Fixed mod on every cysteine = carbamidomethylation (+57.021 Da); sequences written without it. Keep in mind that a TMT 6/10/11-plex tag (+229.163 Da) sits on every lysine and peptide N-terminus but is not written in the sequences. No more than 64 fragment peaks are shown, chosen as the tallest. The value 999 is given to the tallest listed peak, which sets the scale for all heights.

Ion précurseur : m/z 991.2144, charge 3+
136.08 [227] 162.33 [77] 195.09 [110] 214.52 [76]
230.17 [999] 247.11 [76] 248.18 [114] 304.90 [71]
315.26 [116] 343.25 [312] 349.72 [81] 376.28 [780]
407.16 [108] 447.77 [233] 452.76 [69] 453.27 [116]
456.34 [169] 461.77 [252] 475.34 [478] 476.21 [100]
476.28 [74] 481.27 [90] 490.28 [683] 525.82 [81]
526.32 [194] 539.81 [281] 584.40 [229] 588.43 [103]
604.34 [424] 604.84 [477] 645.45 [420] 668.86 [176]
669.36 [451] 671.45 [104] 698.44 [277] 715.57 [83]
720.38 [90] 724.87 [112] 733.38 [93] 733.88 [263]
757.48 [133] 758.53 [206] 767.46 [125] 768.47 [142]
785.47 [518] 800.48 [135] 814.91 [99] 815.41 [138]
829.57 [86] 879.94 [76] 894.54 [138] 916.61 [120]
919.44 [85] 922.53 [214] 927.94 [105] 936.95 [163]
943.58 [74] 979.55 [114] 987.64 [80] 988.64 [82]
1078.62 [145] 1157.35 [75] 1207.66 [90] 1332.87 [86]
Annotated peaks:
230.17,intact tag
376.28,y1
490.28,b7^2+
785.47,b5
475.34,y2
604.84,b9^2+ isotope
604.34,b9^2+
645.45,y4
343.25,b1
539.81,b8^2+
698.44,b4
461.77,b6^2+
584.40,b3
136.08,Imm-Y
922.53,b6
758.53,y5
668.86,b10^2+
456.34,b2
1078.62,b8
815.41,b12^2+ isotope
894.54,a6
757.48,a5
767.46,b5-H2O
916.61,y7
315.26,a1
979.55,b7
195.09,int. HG
407.16,int. YQD
927.94,b14-NH3^2+
588.43,y3
814.91,b12^2+
733.38,b11^2+
481.27,b7-H2O^2+
1207.66,b9
829.57,y6
988.64,y8 isotope
987.64,y8
452.76,b6-H2O^2+
Candidate: ILQNSHGVEEEYQDLASALGLVK, probability 99%
Modified residues: only the fixed ones
Elemental formula: C126[13C]8H217N31[15N]2O42
Calculated monoisotopic mass: 2970.6068 Da
Explained intensity: 74%
Precursor neutral mass: 2970.621 Da

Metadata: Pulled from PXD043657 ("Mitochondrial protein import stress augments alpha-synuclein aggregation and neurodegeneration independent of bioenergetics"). The biological material was derived from Mus musculus. Recorded for this sample: material: spinal cord, Triton X-100 insoluble fraction; extract: 0.5% Triton X-100 insoluble fraction. The digesting enzyme was trypsin. Analysis was carried out on Orbitrap Fusion Lumos.